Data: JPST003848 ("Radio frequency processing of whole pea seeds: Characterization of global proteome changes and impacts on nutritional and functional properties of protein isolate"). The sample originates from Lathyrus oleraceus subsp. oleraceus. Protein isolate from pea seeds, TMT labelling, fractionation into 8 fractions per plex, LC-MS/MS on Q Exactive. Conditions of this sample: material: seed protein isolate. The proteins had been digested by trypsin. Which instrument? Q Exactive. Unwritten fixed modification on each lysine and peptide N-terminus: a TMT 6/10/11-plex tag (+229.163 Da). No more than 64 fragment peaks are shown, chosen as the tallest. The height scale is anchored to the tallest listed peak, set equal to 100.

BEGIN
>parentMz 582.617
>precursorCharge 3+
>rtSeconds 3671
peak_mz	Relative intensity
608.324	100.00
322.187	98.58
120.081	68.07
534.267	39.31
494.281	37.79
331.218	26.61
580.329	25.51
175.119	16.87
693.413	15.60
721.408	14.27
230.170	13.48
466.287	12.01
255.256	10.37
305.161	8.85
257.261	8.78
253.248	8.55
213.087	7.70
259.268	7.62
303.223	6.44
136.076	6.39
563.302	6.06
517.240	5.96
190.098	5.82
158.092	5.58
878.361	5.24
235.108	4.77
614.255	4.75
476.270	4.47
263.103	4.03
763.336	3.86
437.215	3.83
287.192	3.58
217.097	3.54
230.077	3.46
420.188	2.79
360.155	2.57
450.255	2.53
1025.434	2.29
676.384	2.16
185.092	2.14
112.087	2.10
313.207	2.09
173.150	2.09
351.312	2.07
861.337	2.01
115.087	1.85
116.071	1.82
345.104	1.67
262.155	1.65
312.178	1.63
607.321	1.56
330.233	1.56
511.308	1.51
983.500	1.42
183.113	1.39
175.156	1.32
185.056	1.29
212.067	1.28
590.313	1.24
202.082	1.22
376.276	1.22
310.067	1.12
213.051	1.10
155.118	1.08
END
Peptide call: TYNIFDNDPDFR
How sure: firm
Competing matches: n/a
Calculated mass: 1744.8260 Da
Backbone bonds with an ion: 10 of 11
Protein match: Cupin type-1 domain-containing protein (KIW84_024656, A0A9D5BCZ9)
Position in protein: 244-255
Species: Pisum sativum
Measured neutral mass: 1744.829 Da
Residues whose order the peaks leave open: N7-D8
Peak assignments:
175.12	y1
322.19	y2
437.22	y3
534.27	y4
763.34	y6
878.36	y7
1025.43	y8
331.22	b1
494.28	b2
608.32	b3
721.41	b4
983.50	b6
158.09	y1-NH3
305.16	y2-NH3
420.19	y3-NH3
517.24	y4-NH3
861.34	y7-NH3
476.27	b2-H2O
590.31	b3-H2O
303.22	a1
466.29	a2
580.33	a3
693.41	a4
185.09	int. DP-CO
202.08	int. DN-CO
213.09	int. DP
230.08	int. DN
235.11	int. FD-CO
263.10	int. FD
345.10	int. DND
360.16	int. PDF
112.09	immonium R-NH3
120.08	immonium F
136.08	immonium Y
230.17	tag ion